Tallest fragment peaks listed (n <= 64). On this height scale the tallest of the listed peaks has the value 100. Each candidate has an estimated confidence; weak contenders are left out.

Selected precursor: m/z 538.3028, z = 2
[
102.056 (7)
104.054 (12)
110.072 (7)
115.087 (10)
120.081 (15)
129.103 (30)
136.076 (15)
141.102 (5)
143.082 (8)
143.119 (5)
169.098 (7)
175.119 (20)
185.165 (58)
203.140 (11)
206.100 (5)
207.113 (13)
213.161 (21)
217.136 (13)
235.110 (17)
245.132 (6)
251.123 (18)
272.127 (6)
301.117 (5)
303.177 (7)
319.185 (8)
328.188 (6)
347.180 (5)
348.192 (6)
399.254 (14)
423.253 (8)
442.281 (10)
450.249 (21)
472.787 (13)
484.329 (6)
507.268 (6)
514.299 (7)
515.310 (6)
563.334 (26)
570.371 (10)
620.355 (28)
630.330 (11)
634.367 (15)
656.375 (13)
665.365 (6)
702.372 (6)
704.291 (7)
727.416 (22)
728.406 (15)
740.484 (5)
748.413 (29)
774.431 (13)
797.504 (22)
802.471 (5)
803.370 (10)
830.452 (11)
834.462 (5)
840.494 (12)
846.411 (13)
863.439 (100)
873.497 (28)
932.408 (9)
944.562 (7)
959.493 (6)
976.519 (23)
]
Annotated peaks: {"y1+": 175.12, "y2+": 303.18, "y3+": 450.25, "y4+": 563.33, "y5+": 634.37, "y6+": 748.41, "y7+": 863.44, "y8+": 976.52, "b2+": 213.16, "b3+": 328.19, "y7-NH3+": 846.41, "y8-NH3+": 959.49, "a2+": 185.17, "internal DNA": 301.12, "imm(F)": 120.08}
Possible sequences:
1. VLDNALFQR: 99%
PTMs: none
Elemental formula: C48H78N14O14
Calculated mass: 1074.5822 Da
Backbone bonds with an ion: 8 of 8
Protein: Glycogen debranching enzyme (Alpha-1,6-glucosidase) (SAMN02745219_02885, A0A1M6KH31)
Location: 107-115
Precursor neutral mass: 1074.591 Da

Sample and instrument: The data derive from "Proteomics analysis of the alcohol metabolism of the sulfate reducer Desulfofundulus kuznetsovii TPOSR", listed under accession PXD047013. The sample was obtained from Desulfofundulus sp. TPOSR. The sample: strain: TPOSR (DSM 110707); genome: GCF_011393055.1; material: cells; treatment: lactate (20 mM) as electron donor; time: mid-exponential phase. Protease for the digest: trypsin. Mass spectrometer Orbitrap Exploris 480, fragmentation HCD.